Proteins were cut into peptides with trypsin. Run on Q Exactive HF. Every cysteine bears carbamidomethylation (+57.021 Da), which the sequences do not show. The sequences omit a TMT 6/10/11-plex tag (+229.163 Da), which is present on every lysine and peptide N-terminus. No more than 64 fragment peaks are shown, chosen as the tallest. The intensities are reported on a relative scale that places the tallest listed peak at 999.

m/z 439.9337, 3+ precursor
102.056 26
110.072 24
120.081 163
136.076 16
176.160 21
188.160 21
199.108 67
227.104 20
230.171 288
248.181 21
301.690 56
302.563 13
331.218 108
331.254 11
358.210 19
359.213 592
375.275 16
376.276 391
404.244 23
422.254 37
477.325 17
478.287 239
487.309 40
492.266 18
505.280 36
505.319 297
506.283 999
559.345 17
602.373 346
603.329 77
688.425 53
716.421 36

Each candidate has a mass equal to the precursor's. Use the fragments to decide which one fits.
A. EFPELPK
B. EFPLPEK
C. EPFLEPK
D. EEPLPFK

B - EFPLPEK.

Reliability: 99%
What each peak is: 376.28 y1, 505.32 y2, 602.37 y3, 301.69 y3^2+, 359.21 b1, 506.28 b2, 603.33 b3, 716.42 b4, 487.31 y2-18, 331.22 a1, 478.29 a2, 688.43 a4, 199.11 PE-28 internal, 227.10 PE internal, 102.06 E immonium, 120.08 F immonium, 230.17 tag ion